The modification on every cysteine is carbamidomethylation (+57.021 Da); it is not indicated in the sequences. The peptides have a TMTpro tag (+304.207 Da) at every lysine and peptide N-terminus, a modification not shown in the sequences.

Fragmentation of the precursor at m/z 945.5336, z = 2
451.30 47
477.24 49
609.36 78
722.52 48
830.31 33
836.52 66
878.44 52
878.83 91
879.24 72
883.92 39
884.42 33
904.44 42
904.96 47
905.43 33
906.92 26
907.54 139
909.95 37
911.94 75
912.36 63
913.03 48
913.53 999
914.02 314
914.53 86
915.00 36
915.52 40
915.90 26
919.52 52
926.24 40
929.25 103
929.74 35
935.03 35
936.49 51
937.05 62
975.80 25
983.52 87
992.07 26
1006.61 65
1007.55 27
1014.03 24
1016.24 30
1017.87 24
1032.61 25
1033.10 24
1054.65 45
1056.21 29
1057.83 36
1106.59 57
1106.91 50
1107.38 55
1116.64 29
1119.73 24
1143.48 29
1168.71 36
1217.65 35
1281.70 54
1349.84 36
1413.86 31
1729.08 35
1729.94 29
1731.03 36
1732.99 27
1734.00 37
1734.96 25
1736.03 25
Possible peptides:
* GDM[Oxidation]FLVANLGTK, 99%
Modified residues: oxidation on M3; Theoretical neutral mass: 1889.0578 Da; Explained intensity: 21%; Bond coverage: 8 of 11; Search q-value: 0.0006; Precursor neutral mass: 1889.053 Da
Peak assignments: 451.30 -> y1, 477.24 -> b2, 609.36 -> y3, 722.52 -> y4, 836.52 -> y5, 884.42 -> b5, 907.54 -> y6, 936.49 -> parent-H2O²⁺, 983.52 -> b6, 1006.61 -> y7, 1007.55 -> y7+i, 1054.65 -> b7, 1119.73 -> y8, 1168.71 -> b8, 1281.70 -> b9, 1413.86 -> y10

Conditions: The sample comes from Macaca mulatta. Protease for the digest: trypsin. Analysis was carried out on Orbitrap Fusion. Fragments were measured at unit resolution, so match them within 0.5 m/z.